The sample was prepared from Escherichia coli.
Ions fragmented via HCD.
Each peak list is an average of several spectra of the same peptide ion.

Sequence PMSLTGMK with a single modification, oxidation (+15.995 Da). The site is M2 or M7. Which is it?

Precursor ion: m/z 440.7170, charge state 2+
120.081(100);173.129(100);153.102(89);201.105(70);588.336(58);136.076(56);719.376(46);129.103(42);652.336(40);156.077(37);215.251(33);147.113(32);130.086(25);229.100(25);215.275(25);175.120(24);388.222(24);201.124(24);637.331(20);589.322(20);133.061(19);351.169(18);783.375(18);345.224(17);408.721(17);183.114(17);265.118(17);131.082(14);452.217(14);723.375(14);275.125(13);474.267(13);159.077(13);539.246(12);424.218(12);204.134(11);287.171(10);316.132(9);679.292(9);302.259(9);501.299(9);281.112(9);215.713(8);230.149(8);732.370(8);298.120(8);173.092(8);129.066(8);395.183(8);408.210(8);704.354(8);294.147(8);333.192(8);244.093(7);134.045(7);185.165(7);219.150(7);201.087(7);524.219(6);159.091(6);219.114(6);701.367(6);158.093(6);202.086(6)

M7 accounts for b2 at 229.100, y3 at 351.169 and y6 at 652.336, which M2 cannot do. Result: site M7, PMSLTGM[Oxidation]K.

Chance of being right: 0.99
Peak assignments: 129.103: y1-H2O, 130.086: y1-NH3, 147.113: y1, 201.105: a2, 229.100: b2, 230.149: y2-CH4SO, 287.171: y3-CH4SO, 294.147: y2, 298.120: b3-H2O, 316.132: b3, 351.169: y3, 388.222: y4-CH4SO, 408.721: precursor-CH4SO 2+, 452.217: y4, 501.299: y5-CH4SO, 588.336: y6-CH4SO, 652.336: y6, 719.376: y7-CH4SO, 783.375: y7